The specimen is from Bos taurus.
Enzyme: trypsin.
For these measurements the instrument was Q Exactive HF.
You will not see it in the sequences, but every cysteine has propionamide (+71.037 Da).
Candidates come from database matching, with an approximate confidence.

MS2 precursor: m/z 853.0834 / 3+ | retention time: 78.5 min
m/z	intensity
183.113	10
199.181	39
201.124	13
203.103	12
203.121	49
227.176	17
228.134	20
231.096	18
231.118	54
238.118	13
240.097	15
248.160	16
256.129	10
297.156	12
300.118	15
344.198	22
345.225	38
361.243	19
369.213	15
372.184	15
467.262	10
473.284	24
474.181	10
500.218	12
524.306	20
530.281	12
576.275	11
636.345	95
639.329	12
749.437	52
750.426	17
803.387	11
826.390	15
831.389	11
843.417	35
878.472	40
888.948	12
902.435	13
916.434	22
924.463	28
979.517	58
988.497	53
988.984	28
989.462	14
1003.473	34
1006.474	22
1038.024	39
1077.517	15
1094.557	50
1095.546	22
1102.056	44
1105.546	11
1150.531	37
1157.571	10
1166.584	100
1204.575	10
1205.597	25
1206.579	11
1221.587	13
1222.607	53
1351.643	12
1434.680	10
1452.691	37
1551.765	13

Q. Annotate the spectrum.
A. 345.225 y3, 473.284 y4, 636.345 y5, 749.437 y6, 878.472 y7, 979.517 y8, 1094.557 y9, 1222.607 y10, 1351.643 y11, 1452.691 y12, 1551.765 y13, 231.118 b2, 344.198 b3, 530.281 b4, 843.417 b8, 1006.474 b9, 1105.546 b10, 1206.579 b11, 1077.517 y9-NH3, 1204.575 y10-H2O, 1205.597 y10-NH3, 1434.680 y12-H2O, 826.390 b8-NH3, 989.462 b9-NH3, 203.121 a2, 183.113 int(VT-H2O), 201.124 int(VT), 203.103 int(TE-CO), 231.096 int(TE), 474.181 int(TEQD)

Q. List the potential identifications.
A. MVIWGANAYVTEQDTEIYQGIR
Reliability: very strong, 99%